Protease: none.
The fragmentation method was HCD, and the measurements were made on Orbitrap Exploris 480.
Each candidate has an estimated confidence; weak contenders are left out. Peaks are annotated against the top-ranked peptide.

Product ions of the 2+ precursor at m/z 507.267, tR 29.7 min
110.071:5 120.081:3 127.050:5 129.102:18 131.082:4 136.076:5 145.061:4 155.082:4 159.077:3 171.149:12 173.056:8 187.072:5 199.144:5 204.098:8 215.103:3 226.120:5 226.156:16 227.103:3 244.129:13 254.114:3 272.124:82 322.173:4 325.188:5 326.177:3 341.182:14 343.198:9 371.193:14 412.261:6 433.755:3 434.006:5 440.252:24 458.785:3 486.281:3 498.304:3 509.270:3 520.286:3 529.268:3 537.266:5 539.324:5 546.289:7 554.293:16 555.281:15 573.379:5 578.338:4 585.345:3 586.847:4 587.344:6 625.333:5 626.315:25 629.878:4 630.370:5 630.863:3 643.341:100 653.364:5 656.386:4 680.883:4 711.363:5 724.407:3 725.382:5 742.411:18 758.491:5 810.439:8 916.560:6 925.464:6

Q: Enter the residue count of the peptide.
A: The peptide is 10 residues long.

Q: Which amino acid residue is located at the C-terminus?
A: A, that is, alanine.

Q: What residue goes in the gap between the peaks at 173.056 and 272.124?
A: The gap equals 99.068 and corresponds to valine (V), which has a residue mass of 99.068.

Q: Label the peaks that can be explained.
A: a2 (145.061), internal VV-CO (171.149), b2 (173.056), y2-NH3 (187.072), internal VV (199.144), y2 (204.098), internal DV (215.103), internal PK (226.156), a3 (244.129), b3-H2O (254.114), b3 (272.124), y6(2+) (322.173), internal PKD (341.182), a4 (343.198), b4 (371.193), internal VPKD (440.252), y5-NH3 (529.268), y5 (546.289), internal PKDVN (554.293), y6-H2O (625.333), y6-NH3 (626.315), y6 (643.341), b7 (711.363), y7-NH3 (725.382), y7 (742.411), b8 (810.439)

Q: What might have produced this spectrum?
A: GDVVPKDVNA
How sure: almost certain, 99%

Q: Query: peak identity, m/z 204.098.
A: Identity of m/z 204.098: y2 - the last 2 residues (NA), charge 1+.

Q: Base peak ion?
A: The m/z 643.341 peak is y6, meaning the last 6 residues (PKDVNA), charge 1+.